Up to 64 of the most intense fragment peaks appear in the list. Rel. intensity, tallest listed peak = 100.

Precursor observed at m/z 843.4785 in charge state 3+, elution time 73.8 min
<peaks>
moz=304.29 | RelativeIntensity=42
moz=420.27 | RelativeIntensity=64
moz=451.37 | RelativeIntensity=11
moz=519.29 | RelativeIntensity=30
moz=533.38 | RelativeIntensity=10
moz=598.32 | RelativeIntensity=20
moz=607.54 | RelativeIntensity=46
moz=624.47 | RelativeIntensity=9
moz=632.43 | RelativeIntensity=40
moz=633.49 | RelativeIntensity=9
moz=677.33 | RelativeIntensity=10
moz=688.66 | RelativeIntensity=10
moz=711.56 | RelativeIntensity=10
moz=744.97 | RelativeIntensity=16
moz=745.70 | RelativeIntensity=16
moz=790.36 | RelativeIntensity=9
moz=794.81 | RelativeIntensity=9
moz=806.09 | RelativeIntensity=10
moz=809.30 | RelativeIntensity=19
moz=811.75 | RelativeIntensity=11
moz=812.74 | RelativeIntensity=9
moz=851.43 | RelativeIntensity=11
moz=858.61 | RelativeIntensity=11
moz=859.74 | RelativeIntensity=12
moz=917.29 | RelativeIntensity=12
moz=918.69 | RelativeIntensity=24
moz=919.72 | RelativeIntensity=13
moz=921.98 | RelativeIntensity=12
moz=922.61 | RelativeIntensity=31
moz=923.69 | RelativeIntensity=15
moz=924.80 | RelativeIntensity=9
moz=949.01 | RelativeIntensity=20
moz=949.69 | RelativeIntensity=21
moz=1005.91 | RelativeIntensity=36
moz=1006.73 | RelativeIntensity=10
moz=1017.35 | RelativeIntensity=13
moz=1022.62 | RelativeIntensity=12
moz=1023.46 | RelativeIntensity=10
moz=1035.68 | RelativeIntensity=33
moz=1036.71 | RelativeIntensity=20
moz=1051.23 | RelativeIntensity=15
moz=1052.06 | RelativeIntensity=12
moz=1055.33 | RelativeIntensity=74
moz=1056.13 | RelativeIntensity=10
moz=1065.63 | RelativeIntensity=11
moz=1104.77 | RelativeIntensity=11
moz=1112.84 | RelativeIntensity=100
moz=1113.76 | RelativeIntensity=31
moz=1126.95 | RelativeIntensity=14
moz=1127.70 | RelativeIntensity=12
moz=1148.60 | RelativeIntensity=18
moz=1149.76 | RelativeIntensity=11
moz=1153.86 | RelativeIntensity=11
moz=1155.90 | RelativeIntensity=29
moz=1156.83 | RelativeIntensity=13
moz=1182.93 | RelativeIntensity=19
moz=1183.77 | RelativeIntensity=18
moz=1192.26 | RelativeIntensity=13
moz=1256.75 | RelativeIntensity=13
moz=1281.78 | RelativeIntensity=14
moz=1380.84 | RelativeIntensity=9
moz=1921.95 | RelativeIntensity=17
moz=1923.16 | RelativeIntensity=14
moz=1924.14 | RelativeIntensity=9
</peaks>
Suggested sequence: [iTRAQ8plex]-DVLGTGAFSEVILAEDK[iTRAQ8plex]R (99%)
PTMs: an iTRAQ 8-plex tag on the N-terminus and an iTRAQ 8-plex tag on K17
Monoisotopic mass: 2527.4107 Da
Error: +1.2 ppm
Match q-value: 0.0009
Protein match: Calcium/calmodulin-dependent protein kinase type 1 (Camk1, Q63450)
Protein positions: 24-41
Order taken from the database: G4-T5, G6-A7, S9-E10, E15-D16, K17-R18
Ion assignments: 1055.33 -> y17++, 420.27 -> b1+, 607.54 -> y2+, 304.29 -> y2++, 632.43 -> b3+, 1005.91 -> y16++, 1035.68 -> y6+, 922.61 -> y5+, 519.29 -> b2+, 918.69 -> b7+, 949.01 -> y15++, 1036.71 -> y6+ isotope, 1148.60 -> y7+, 1921.95 -> b16+, 923.69 -> y5+ isotope, 1281.78 -> b10+, 919.72 -> b7+ isotope, 851.43 -> y4+, 1149.76 -> y7+ isotope, 1065.63 -> b8+, 806.09 -> y11++, 1380.84 -> b11+, 624.47 -> y8++, 633.49 -> b3+ isotope, 790.36 -> b5+

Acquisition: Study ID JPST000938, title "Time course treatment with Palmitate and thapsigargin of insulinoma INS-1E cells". The sample derives from Rattus rattus. Conditions of this sample: material: INS-1E insulinoma cells; strain: INS-1E. Peptides were produced with trypsin as the protease. Precursors were fragmented using CID; instrument: LTQ Orbitrap Velos. The fragment scans are low resolution (about ±0.5 m/z).